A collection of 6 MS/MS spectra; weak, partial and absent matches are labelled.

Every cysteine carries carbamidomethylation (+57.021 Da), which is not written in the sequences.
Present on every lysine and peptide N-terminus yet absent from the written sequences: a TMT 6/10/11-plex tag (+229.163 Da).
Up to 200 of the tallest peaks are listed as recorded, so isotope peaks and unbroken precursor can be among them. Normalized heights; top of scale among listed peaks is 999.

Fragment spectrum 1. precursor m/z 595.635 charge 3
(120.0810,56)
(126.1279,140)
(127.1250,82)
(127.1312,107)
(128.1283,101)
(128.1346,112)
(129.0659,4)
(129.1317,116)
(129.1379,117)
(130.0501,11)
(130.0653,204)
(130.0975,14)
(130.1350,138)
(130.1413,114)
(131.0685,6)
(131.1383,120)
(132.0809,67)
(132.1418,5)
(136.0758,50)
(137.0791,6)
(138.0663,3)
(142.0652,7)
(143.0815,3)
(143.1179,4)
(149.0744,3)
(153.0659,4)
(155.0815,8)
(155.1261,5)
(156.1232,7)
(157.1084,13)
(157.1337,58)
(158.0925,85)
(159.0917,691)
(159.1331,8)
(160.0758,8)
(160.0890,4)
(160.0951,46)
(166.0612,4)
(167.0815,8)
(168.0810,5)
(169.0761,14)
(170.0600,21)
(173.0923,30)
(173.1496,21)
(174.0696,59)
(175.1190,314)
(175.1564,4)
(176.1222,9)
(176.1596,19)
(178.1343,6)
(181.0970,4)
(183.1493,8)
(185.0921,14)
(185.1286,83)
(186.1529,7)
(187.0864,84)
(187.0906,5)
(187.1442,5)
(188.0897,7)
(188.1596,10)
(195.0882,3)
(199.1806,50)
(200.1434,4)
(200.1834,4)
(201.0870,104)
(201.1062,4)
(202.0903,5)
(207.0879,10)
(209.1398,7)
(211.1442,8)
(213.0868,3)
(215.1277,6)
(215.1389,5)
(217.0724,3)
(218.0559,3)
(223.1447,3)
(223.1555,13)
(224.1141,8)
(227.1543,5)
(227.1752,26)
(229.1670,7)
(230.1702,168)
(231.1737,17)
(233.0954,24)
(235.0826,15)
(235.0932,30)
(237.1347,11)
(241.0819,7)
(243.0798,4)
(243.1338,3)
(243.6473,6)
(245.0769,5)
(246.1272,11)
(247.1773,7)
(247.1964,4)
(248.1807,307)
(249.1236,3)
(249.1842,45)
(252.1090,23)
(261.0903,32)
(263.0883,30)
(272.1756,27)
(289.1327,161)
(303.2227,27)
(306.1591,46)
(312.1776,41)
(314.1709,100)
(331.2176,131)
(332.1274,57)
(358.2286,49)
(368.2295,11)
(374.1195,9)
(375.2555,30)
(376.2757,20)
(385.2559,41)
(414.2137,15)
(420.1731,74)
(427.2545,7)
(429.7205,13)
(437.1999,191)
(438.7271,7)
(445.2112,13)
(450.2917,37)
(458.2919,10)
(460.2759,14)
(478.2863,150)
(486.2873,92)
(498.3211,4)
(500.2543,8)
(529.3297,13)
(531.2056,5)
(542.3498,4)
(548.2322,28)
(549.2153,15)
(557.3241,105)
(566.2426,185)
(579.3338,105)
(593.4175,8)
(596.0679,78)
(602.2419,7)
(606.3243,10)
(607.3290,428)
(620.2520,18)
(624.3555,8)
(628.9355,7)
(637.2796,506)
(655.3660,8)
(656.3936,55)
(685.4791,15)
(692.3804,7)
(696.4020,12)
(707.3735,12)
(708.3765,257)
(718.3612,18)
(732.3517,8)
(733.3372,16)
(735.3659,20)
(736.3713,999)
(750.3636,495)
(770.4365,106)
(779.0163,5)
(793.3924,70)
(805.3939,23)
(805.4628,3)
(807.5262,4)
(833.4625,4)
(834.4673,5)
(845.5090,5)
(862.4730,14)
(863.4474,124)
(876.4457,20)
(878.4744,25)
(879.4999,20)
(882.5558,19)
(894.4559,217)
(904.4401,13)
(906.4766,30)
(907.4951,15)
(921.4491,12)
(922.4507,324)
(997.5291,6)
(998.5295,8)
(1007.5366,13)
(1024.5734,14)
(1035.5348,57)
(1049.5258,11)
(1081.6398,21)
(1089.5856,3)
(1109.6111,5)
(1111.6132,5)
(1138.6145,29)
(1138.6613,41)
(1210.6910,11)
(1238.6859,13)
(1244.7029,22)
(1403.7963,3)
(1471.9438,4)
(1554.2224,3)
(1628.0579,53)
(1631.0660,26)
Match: TFEEWLLAEMMR (confidence 99%)
Peaks accounted for: b4 736.3713, W immonium 159.0917, y5 637.2796, y6 750.3636, b3 607.3290, b5 922.4507, y1 175.1190, a4 708.3765, a5 894.4559, y3 437.1999, y4 566.2426, tag ion 230.1702, y2-NH3 289.1327, b2 478.2863, tag reporter 126.1279, tag reporter 130.1350, b1 331.2176, y7 863.4474, tag reporter 131.1383, tag reporter 129.1379, tag reporter 129.1317, tag reporter 130.1413, tag reporter 128.1346, tag reporter 127.1312, a3 579.3338, int AE 201.0870, tag reporter 128.1283, int LAE 314.1709, y1-NH3 158.0925, int LA 185.1286, tag reporter 127.1250, y3-NH3 420.1731, int LA-CO 157.1337, int AEM 332.1274, b6 1035.5348, F immonium 120.0810, int LL-CO 199.1806, y2 306.1591, a2 450.2917, int EM 261.0903, int MM 263.0883, int AE-CO 173.0923, int MM-CO 235.0932, y4-H2O 548.2322, a1 303.2227, int LL 227.1752, int EM-CO 233.0954, b4-H2O 718.3612, y5-NH3 620.2520, tag ion isotope 231.1737, y6-NH3 733.3372, y4-NH3 549.2153, b2-H2O 460.2759, b5-H2O 904.4401, int LAEM 445.2112, a6 1007.5366, y1-H2O 157.1084, y8 1049.5258, y1 isotope 176.1222, y6-H2O 732.3517, int LLAE 427.2545, int AE isotope 202.0903, tag reporter isotope 132.1418, int LL-CO isotope 200.1834, int EM-H2O 243.0798

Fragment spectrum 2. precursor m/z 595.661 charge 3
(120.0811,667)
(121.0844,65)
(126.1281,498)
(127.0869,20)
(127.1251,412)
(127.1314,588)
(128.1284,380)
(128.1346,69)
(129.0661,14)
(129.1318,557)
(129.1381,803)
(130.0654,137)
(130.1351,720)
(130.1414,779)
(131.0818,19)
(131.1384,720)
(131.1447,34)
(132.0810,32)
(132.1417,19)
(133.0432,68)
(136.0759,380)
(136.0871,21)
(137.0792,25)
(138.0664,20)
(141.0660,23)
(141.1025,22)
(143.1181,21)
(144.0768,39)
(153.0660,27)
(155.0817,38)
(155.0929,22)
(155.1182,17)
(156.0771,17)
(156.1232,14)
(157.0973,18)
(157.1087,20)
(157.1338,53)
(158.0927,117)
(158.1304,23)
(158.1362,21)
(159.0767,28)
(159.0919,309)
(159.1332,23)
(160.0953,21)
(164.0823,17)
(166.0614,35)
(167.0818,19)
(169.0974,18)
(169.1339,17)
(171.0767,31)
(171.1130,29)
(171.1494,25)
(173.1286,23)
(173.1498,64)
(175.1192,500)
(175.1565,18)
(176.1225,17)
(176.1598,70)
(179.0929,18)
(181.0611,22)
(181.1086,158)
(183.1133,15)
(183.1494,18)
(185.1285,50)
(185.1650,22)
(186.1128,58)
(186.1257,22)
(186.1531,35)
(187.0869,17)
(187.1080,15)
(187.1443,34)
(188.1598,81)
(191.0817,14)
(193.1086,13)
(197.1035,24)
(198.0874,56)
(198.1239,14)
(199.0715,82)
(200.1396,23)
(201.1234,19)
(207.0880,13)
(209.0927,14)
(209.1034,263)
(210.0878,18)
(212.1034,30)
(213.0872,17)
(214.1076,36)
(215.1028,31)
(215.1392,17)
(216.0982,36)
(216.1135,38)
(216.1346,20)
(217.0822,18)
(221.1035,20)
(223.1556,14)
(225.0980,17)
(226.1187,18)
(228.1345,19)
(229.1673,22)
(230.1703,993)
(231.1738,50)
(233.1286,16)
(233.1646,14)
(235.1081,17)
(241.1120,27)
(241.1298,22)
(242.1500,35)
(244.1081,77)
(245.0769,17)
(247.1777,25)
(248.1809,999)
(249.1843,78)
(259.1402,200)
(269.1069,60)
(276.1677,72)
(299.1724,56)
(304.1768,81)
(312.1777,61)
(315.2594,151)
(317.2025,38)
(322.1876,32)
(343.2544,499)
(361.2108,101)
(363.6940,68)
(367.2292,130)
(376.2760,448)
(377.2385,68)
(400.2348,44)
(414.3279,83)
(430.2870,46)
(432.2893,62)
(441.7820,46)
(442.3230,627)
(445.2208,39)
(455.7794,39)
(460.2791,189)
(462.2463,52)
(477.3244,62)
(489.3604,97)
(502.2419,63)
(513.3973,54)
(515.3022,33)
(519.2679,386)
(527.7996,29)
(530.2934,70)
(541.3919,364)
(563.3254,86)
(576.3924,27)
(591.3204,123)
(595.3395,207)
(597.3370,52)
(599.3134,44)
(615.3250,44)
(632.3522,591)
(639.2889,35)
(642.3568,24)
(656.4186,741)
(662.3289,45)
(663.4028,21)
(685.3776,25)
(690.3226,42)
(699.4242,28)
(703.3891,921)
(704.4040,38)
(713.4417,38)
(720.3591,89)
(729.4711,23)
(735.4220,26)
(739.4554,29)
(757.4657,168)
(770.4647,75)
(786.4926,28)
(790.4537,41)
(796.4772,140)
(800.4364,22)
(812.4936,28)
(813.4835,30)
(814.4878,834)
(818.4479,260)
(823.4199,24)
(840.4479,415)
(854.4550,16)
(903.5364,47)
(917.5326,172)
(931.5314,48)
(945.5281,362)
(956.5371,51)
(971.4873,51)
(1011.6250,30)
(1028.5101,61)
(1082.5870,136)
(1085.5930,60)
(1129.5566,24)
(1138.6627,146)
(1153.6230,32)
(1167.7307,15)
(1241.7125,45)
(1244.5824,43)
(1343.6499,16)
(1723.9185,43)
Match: LVVDTGMHALGWTR (confidence 99%)
Peaks accounted for: tag ion 230.1703, y6 703.3891, b6 814.4878, tag reporter 129.1381, tag reporter 130.1414, b4 656.4186, tag reporter 130.1351, tag reporter 131.1384, b2 442.3230, y5 632.3522, tag reporter 127.1314, tag reporter 129.1318, y1 175.1192, b1 343.2544, tag reporter 126.1281, y7 840.4479, tag reporter 127.1251, y4 519.2679, tag reporter 128.1284, b3 541.3919, b7 945.5281, W immonium 159.0919, int HA 209.1034, y2-NH3 259.1402, a7 917.5326, b5 757.4657, int HA-CO 181.1086, a1 315.2594, b6-H2O 796.4772, b8 1082.5870, y1-NH3 158.0927, a2 414.3279, int DT-H2O 199.0715, int GW 244.1081, y2 276.1677, tag reporter 128.1346, y4-NH3 502.2419, y9 1028.5101, int MH 269.1069, a3 513.3973, int AL-CO 157.1338, y3 462.2463, y8 971.4873, tag ion isotope 231.1738, int AL 185.1285, y5-NH3 615.3250, y11 1244.5824, y3-NH3 445.2208, int GW-CO 216.1135, int ALG 242.1500, tag reporter 131.1447, int HAL 322.1876, b9 1153.6230, int VD 215.1028, int LG 171.1130, b5-H2O 739.4554, int TG 159.0767, a6 786.4926, int MH-CO 241.1120, y6-H2O 685.3776, y7-NH3 823.4199, y10 1129.5566, a5 729.4711, int TG-H2O 141.0660, int LG-CO 143.1181, W immonium isotope 160.0953, y1-H2O 157.1087, int TG-CO 131.0818, tag reporter isotope 132.1417, int DT 217.0822, y1 isotope 176.1225, y12 1343.6499, int VD-CO 187.1080

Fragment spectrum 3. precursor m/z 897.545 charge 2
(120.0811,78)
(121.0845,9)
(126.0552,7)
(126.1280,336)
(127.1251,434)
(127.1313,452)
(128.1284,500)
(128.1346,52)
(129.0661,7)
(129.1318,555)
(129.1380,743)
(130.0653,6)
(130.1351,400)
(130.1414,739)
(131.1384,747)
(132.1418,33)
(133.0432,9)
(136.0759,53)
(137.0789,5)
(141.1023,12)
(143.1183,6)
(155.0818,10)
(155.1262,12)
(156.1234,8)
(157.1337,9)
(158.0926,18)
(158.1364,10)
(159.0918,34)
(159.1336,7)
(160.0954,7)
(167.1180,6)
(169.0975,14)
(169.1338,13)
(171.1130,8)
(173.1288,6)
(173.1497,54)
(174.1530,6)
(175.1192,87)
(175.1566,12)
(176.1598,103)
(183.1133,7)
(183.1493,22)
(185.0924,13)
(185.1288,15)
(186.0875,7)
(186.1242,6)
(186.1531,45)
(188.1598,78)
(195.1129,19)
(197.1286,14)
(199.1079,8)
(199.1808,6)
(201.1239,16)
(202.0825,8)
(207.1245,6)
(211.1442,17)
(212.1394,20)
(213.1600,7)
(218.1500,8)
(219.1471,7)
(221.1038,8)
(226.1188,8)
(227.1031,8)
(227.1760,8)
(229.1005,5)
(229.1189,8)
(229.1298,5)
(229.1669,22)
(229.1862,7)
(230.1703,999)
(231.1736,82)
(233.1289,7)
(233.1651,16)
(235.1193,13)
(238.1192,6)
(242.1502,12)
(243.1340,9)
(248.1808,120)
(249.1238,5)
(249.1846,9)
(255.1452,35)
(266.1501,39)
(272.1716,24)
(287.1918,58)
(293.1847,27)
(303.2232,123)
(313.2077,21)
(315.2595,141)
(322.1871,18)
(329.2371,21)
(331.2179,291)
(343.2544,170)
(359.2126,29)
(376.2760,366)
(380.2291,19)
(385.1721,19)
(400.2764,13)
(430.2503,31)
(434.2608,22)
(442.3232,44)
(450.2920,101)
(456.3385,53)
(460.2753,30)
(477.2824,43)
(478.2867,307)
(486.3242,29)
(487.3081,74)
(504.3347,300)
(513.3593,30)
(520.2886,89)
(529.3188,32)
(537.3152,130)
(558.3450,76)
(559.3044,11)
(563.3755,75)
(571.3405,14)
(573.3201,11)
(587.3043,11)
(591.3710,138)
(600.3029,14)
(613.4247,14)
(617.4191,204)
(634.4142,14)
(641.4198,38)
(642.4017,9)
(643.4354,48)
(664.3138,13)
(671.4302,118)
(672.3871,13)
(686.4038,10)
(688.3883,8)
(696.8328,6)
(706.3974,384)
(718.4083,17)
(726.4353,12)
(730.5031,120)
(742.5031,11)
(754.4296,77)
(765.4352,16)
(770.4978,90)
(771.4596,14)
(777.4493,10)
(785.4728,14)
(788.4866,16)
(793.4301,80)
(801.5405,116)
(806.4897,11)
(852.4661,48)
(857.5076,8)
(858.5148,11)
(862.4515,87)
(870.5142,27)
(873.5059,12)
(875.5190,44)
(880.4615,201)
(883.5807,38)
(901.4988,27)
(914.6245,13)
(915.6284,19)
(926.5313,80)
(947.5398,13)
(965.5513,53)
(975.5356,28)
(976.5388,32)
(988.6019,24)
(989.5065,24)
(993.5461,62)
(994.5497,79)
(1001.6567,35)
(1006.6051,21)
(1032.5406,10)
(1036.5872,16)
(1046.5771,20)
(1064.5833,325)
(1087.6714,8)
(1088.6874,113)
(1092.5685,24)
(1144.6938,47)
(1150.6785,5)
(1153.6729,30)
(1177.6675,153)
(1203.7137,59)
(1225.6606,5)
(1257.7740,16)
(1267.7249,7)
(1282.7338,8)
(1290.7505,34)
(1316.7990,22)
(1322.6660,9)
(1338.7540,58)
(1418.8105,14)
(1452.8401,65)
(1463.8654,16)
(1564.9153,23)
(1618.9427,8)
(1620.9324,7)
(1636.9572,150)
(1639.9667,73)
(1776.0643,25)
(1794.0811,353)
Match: LLGQFSLVGIPPAPR (confidence 45%); alternatively ILGQFSLVGIPPAPR (confidence 45%)
Peaks accounted for (first sequence): tag ion 230.1703, tag reporter 131.1384, tag reporter 129.1380, tag reporter 130.1414, tag reporter 129.1318, tag reporter 128.1284, tag reporter 127.1313, tag reporter 127.1251, tag reporter 130.1351, parent 1794.0811, tag reporter 126.1280, b1 343.2544, a1 315.2595, y5 537.3152, y5-NH3 520.2886, y1 175.1192, tag ion isotope 231.1736, F immonium 120.0811, y13 1338.7540, b2 456.3385, tag reporter 128.1346, b9 1144.6938, b6 875.5190, b4 641.4198, y2-NH3 255.1452, tag reporter isotope 132.1418, b3 513.3593, y11 1153.6729, y2 272.1716, b7 988.6019, y10 1006.6051, y1-NH3 158.0926, b5 788.4866, b10 1257.7740, a4 613.4247, b5-NH3 771.4596, y8 806.4897, F immonium isotope 121.0845, b6-H2O 857.5076, b8 1087.6714

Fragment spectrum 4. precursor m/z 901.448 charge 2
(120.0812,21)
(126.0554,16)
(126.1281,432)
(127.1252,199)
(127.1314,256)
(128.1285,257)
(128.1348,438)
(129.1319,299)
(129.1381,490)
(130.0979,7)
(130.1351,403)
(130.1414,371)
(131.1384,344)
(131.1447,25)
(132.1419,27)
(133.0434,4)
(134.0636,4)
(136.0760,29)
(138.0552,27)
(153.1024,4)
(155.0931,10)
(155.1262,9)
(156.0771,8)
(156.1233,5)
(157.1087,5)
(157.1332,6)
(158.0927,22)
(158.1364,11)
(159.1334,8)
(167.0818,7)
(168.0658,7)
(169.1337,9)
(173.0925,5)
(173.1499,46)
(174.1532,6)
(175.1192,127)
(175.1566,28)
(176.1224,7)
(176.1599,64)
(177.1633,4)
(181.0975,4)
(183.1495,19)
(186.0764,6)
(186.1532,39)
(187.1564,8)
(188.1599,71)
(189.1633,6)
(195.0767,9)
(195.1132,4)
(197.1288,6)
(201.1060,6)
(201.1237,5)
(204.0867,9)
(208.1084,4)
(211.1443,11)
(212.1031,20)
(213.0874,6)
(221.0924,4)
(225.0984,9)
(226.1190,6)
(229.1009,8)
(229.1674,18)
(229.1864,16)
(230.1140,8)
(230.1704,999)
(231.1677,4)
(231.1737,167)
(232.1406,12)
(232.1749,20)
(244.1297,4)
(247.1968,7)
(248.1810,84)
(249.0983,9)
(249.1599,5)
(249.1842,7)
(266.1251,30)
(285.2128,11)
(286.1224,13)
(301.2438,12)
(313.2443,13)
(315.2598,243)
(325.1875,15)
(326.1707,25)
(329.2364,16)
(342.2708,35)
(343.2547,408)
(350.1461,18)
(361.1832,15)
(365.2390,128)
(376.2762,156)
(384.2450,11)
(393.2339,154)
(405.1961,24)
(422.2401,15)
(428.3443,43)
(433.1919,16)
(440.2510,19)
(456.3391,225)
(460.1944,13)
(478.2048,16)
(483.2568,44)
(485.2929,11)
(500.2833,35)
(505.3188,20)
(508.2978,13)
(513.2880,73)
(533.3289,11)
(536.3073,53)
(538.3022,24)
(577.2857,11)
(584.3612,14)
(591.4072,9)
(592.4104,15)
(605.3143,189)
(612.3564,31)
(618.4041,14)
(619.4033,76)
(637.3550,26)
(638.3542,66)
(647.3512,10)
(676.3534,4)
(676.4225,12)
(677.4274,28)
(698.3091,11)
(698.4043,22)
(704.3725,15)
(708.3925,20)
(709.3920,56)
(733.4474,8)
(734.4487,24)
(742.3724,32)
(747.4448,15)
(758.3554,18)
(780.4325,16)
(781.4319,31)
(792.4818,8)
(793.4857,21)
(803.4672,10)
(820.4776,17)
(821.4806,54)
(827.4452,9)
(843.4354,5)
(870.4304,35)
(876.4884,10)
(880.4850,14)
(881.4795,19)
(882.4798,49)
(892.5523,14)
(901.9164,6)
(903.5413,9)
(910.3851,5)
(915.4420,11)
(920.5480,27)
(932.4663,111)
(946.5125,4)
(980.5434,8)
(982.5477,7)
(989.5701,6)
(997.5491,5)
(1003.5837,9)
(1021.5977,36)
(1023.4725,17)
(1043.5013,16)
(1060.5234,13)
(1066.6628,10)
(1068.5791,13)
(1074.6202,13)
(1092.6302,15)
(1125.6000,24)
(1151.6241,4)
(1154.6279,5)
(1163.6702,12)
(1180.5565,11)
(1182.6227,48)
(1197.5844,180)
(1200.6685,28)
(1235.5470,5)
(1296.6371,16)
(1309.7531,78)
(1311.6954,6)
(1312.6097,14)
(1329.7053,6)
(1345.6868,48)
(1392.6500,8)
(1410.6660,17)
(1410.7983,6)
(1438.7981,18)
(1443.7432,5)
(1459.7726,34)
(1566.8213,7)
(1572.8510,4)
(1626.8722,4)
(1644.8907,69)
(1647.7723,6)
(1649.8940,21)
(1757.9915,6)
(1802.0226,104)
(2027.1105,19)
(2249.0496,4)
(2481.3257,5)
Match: YPDHQPMGFPLDR (confidence 99%)
Peaks accounted for: tag ion 230.1704, tag reporter 129.1381, tag reporter 128.1348, tag reporter 126.1281, tag reporter 130.1351, tag reporter 130.1414, tag reporter 131.1384, tag reporter 129.1319, tag reporter 128.1285, tag reporter 127.1314, tag reporter 127.1252, b3 605.3143, y10 1197.5844, tag ion isotope 231.1737, b1 393.2339, a1 365.2390, y1 175.1192, y8 932.4663, y4-NH3 483.2568, b5 870.4304, y4 500.2833, b4 742.3724, Y immonium 136.0760, tag reporter isotope 132.1419, tag reporter 131.1447, int PLD 326.1707, y1-NH3 158.0927, F immonium 120.0812, tag ion 2nd isotope 232.1749, int PDH 350.1461, int PMGF 433.1919, y9-NH3 1043.5013, int PDHQ 478.2048, y6 704.3725, y11 1312.6097, int PMG 286.1224, y9 1060.5234, y8-NH3 915.4420, y10-NH3 1180.5565, y5 647.3512, y1 isotope 176.1224, y1-H2O 157.1087

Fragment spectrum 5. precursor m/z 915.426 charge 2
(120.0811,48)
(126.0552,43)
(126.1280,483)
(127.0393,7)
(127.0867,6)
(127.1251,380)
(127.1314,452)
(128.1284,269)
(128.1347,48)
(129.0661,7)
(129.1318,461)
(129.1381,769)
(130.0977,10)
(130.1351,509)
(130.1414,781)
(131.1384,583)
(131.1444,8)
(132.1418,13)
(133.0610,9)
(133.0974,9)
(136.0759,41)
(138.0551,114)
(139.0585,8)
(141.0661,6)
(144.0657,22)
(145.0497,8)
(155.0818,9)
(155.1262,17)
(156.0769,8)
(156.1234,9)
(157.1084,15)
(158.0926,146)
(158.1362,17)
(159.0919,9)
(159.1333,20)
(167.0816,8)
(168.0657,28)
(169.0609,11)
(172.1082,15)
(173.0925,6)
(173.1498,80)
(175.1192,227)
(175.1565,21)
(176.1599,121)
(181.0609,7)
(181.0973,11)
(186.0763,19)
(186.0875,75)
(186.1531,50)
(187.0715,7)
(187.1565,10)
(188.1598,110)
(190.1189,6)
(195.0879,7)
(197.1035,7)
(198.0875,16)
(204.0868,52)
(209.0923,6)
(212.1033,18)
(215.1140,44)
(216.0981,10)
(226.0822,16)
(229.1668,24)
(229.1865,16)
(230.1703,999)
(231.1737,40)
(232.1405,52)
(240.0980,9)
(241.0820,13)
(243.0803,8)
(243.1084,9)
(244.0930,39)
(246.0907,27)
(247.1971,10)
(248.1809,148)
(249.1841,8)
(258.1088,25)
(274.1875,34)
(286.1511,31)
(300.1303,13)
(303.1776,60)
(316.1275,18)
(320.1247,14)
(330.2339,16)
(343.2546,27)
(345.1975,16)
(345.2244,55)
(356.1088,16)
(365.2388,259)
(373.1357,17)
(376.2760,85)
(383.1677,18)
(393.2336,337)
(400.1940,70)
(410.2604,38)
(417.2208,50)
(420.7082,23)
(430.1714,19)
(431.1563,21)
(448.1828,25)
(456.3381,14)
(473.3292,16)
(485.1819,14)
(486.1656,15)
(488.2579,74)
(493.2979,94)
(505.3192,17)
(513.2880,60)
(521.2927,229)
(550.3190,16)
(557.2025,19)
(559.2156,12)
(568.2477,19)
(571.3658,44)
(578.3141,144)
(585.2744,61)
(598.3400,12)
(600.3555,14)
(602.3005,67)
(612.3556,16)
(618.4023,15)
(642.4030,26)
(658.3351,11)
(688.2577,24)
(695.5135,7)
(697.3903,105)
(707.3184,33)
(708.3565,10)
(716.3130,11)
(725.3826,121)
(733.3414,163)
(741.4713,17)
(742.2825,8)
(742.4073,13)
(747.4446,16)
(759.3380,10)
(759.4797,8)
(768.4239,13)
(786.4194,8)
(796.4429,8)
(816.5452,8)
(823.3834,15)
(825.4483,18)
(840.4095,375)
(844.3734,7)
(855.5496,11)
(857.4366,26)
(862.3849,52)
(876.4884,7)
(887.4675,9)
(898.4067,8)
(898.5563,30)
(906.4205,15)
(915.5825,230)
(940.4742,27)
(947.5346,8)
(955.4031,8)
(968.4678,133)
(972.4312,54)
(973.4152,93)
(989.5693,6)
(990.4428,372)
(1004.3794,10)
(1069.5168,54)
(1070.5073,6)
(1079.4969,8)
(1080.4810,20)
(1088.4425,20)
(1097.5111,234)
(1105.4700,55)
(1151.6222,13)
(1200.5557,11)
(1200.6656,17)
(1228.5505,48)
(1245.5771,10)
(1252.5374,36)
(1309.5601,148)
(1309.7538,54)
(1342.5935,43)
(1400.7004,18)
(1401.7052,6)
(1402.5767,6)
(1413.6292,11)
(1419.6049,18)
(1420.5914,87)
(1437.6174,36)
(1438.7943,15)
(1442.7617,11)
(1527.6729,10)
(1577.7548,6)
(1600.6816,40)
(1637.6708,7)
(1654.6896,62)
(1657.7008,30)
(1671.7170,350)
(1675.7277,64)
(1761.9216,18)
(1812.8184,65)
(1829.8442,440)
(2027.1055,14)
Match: YQGFDQEMNANAGR (confidence 99%)
Peaks accounted for: tag ion 230.1703, tag reporter 130.1414, tag reporter 129.1381, tag reporter 131.1384, tag reporter 130.1351, tag reporter 126.1280, tag reporter 129.1318, tag reporter 127.1314, parent 1829.8442, tag reporter 127.1251, b5 840.4095, y9 990.4428, b1 393.2336, tag reporter 128.1284, a1 365.2388, b7 1097.5111, b2 521.2927, y1 175.1192, y7 733.3414, y12 1309.5601, y1-NH3 158.0926, b3 578.3141, b6 968.4678, b4 725.3826, a4 697.3903, a2 493.2979, y9-NH3 973.4152, y13-NH3 1420.5914, int QG 186.0875, y5 488.2579, y4-NH3 400.1940, y6 602.3005, y6-NH3 585.2744, y3 303.1776, y10 1105.4700, y9-H2O 972.4312, a7 1069.5168, y2 232.1405, y8 862.3849, y4 417.2208, tag reporter 128.1347, b8 1228.5505, F immonium 120.0811, y2-NH3 215.1140, b9 1342.5935, Y immonium 136.0759, tag ion isotope 231.1737, int DQ 244.0930, y11 1252.5374, y13 1437.6174, y3-NH3 286.1511, a6 940.4742, int MN 246.0907, int QGFD 448.1828, int QE 258.1088, b7-NH3 1080.4810, y10-NH3 1088.4425, y13-H2O 1419.6049, int DQE 373.1357, a3 550.3190, parent-H2O²⁺ 906.4205, y1-H2O 157.1084, b5-NH3 823.3834, int GFD 320.1247, int NAN 300.1303, tag reporter isotope 132.1418, b10 1413.6292, y7-NH3 716.3130, a8 1200.5557, b4-NH3 708.3565, int DQ-CO 216.0981, b11 1527.6729, int QE-H2O 240.0980, int NAG 243.1084, tag reporter 131.1444, b7-H2O 1079.4969, int AG 129.0661, y8-H2O 844.3734

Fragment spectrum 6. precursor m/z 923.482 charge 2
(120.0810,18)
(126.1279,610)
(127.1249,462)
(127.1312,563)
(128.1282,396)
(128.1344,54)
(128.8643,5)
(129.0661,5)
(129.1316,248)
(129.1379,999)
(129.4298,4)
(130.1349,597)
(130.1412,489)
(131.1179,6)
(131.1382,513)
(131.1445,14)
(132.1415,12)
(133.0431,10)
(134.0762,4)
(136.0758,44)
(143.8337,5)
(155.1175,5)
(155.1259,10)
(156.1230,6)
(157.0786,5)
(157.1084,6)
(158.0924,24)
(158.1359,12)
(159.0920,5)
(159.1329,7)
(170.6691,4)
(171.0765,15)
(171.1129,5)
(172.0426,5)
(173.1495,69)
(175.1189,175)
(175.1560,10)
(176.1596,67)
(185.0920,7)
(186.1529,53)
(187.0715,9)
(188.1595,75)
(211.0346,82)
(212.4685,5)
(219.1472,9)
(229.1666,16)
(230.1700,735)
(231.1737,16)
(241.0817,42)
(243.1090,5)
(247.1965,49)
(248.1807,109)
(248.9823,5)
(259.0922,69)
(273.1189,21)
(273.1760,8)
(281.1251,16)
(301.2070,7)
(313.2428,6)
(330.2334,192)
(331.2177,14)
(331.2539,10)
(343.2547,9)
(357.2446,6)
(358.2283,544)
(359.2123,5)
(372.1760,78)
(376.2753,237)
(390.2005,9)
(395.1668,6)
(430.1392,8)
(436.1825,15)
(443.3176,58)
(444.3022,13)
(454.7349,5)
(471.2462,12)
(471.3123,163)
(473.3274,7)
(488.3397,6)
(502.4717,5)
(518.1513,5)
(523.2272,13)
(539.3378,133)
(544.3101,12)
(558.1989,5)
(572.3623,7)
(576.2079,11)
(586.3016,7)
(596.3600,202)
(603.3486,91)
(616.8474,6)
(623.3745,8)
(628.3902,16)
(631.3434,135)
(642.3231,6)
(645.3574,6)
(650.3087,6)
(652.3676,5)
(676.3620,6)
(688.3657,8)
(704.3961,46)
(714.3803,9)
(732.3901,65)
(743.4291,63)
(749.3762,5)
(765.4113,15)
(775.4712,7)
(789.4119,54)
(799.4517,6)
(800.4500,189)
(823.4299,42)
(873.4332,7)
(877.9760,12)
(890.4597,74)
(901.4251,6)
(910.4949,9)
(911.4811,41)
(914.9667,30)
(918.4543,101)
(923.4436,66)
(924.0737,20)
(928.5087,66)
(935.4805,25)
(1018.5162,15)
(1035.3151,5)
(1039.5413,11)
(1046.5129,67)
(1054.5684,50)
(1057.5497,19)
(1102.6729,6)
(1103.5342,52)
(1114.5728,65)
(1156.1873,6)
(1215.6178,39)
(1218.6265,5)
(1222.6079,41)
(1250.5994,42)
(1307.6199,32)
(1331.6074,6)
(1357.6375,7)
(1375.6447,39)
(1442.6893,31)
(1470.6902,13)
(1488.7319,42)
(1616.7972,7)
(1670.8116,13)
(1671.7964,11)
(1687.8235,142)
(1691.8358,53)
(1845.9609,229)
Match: QLCTGEQGFGYK (confidence 99%)
Peaks accounted for: tag reporter 129.1379, tag ion 230.1700, tag reporter 126.1279, tag reporter 130.1349, tag reporter 127.1312, b1 358.2283, tag reporter 131.1382, tag reporter 130.1412, tag reporter 127.1249, tag reporter 128.1282, tag reporter 129.1316, y1 376.2753, parent 1845.9609, y3 596.3600, a1 330.2334, y5 800.4500, b2 471.3123, b3 631.3434, y2 539.3378, b6 918.4543, a3 603.3486, a6 890.4597, b7 1046.5129, y6 928.5087, b4 732.3901, y8 1114.5728, y4 743.4291, a2 443.3176, b5 789.4119, tag reporter 128.1344, b8 1103.5342, a4 704.3961, Y immonium 136.0758, b9 1250.5994, y11 1488.7319, y6-NH3 911.4811, a9 1222.6079, y9 1215.6178, y10 1375.6447, b10 1307.6199, a11 1442.6893, parent-NH3²⁺ 914.9667, y7 1057.5497, F immonium 120.0810, tag ion isotope 231.1737, a7 1018.5162, tag reporter 131.1445, b11 1470.6902, tag reporter isotope 132.1415, y7-H2O 1039.5413, C(cam) immonium 133.0431, b4-H2O 714.3803, int GE 187.0715, y10-H2O 1357.6375, b6-NH3 901.4251

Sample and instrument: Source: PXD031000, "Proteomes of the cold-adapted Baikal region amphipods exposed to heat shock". The sample: organism: Eulimnogammarus cyaneus; material: whole body; mixed conditions: heat shock (24.6 °C, 24 h), control 6 °C before and after exposition, pooled reference. Digestion protease: trypsin. Spectrometer: Q Exactive. Fragment m/z values are singly charged equivalents where a charge could be assigned, and as recorded otherwise.